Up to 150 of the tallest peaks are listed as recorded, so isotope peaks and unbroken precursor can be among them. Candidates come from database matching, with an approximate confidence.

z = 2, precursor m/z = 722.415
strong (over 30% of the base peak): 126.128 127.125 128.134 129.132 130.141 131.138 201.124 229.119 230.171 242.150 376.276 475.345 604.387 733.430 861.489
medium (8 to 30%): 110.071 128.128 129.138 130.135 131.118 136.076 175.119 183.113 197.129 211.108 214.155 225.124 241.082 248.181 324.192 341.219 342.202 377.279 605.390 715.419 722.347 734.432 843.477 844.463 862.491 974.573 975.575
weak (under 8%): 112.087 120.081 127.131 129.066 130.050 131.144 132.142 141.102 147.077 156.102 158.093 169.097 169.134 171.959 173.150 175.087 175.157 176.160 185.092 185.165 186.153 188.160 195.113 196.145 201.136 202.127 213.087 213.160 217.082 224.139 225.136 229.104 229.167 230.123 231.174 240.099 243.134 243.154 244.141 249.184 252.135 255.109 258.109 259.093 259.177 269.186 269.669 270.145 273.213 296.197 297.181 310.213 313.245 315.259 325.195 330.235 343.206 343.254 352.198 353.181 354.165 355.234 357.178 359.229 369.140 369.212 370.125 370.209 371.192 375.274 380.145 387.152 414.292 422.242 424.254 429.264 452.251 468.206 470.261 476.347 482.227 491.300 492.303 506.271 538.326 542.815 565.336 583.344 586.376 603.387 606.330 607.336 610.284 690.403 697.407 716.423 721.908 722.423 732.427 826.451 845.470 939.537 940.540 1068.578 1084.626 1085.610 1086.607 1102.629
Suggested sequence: EVLQLQEEVK[TMT6plex], probability 99%
Molecular formula: C61[13C]4H111N14[15N]O21
Theoretical neutral mass: 1442.8183 Da
Bonds covered: 8 of 9
Source protein: Small ribosomal subunit protein mS26 (MRPS26, Q9BYN8)
Ion assignments:
  376.28 y1
  475.35 y2
  604.39 y3
  733.43 y4
  861.49 y5
  974.57 y6
  1102.63 y7
  229.12 b2
  342.20 b3
  470.26 b4
  583.34 b5
  586.38 y3-H2O
  715.42 y4-H2O
  843.48 y5-H2O
  844.46 y5-NH3
  422.24 y5-H2O++
  1084.63 y7-H2O
  1085.61 y7-NH3
  542.82 y7-H2O++
  211.11 b2-H2O
  324.19 b3-H2O
  452.25 b4-H2O
  565.34 b5-H2O
  201.12 a2
  185.17 internal VL-CO
  213.16 internal VL
  214.16 internal LQ-CO
  240.10 internal QE-H2O
  241.08 internal EE-H2O
  242.15 internal LQ
  258.11 internal QE
  259.09 internal EE
  341.22 internal VLQ
  353.18 internal LQE-H2O
  355.23 internal LQL
  369.14 internal QEE-H2O
  370.21 internal QLQ
  371.19 internal LQE
  387.15 internal QEE
  230.17 tag ion
  126.13 tag reporter
  127.13 tag reporter
  127.13 tag reporter
  128.13 tag reporter
  128.13 tag reporter
  129.13 tag reporter
  129.14 tag reporter
  130.14 tag reporter
  130.14 tag reporter
  131.14 tag reporter
  131.14 tag reporter
  132.14 tag reporter isotope
  202.13 a2 isotope
  230.12 b2 isotope
  231.17 tag ion isotope
  243.15 internal LQ isotope
  325.20 b3-H2O isotope
  343.21 b3 isotope
  377.28 y1 isotope
  476.35 y2 isotope
  605.39 y3 isotope
  716.42 y4-H2O isotope
  734.43 y4 isotope
  845.47 y5-NH3 isotope
  862.49 y5 isotope
  975.58 y6 isotope
  1086.61 y7-NH3 isotope

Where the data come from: organism=Homo sapiens. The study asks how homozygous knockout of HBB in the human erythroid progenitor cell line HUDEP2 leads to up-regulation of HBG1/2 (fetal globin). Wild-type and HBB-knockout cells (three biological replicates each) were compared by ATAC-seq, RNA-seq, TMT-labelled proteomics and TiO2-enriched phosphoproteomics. Recorded for this sample: strain: HUDEP2; material: cells; mixed conditions: wild type and HBB knockout. Digestion protease: trypsin. How were the spectra acquired? On LTQ Orbitrap, using HCD.